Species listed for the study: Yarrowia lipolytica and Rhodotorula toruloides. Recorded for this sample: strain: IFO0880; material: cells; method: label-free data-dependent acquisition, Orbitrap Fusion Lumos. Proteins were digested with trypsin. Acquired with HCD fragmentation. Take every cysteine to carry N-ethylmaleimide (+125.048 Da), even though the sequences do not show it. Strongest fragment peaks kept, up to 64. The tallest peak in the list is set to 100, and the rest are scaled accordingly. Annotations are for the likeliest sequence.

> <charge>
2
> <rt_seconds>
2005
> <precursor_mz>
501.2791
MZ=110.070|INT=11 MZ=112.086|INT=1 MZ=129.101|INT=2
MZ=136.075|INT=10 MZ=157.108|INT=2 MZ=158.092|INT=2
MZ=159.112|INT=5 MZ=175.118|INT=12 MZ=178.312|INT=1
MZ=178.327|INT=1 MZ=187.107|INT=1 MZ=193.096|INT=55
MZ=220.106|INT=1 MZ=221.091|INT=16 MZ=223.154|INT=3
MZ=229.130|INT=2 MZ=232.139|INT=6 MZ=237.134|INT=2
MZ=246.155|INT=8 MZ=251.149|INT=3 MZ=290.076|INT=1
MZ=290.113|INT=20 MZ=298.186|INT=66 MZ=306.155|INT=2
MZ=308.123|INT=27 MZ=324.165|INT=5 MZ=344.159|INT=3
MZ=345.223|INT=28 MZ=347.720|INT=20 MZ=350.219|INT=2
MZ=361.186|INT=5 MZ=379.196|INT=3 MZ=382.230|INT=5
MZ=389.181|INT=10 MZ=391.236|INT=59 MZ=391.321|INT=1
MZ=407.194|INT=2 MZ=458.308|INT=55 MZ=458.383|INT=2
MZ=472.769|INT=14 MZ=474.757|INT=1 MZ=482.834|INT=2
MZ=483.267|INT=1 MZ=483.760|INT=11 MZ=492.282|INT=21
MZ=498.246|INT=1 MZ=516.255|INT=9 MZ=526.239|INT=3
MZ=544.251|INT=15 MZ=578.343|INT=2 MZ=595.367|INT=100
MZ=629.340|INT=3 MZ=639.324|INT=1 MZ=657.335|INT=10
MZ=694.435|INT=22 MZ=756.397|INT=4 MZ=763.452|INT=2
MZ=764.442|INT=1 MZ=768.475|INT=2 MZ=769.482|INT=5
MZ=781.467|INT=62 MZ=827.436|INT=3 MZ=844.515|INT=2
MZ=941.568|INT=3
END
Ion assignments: 110.070 = H immonium; 112.086 = R-NH3 immonium; 136.075 = Y immonium; 157.108 = y1-H2O+; 158.092 = y1-NH3+; 159.112 = int SV-CO; 175.118 = y1+; 187.107 = int SV; 193.096 = a2+; 221.091 = b2+; 223.154 = int HI-CO; 229.130 = y2-NH3+; 237.134 = int VH; 246.155 = y2+; 251.149 = int HI; 290.113 = b3-H2O+; 298.186 = y5++; 306.155 = int SVH-H2O; 308.123 = b3+; 324.165 = int SVH; 345.223 = y3+; 347.720 = y6++; 350.219 = int VHI; 379.196 = a4+; 382.230 = y7-H2O++; 389.181 = b4-H2O+; 391.236 = y7++; 407.194 = b4+; 458.308 = y4+; 472.769 = y8++; 516.255 = a5+; 526.239 = b5-H2O+; 544.251 = b5+; 578.343 = y5-NH3+; 595.367 = y5+; 629.340 = a6+; 639.324 = b6-H2O+; 657.335 = b6+; 694.435 = y6+; 756.397 = b7+; 763.452 = y7-H2O+; 764.442 = y7-NH3+; 781.467 = y7+; 827.436 = b8+
Peptide matches:
  GYSVHIVAR - near certain
Theoretical neutral mass: 1000.5454 Da
Share of listed intensity explained: 90%
Bonds covered: 8 of 8
Neutral mass: 1000.544 Da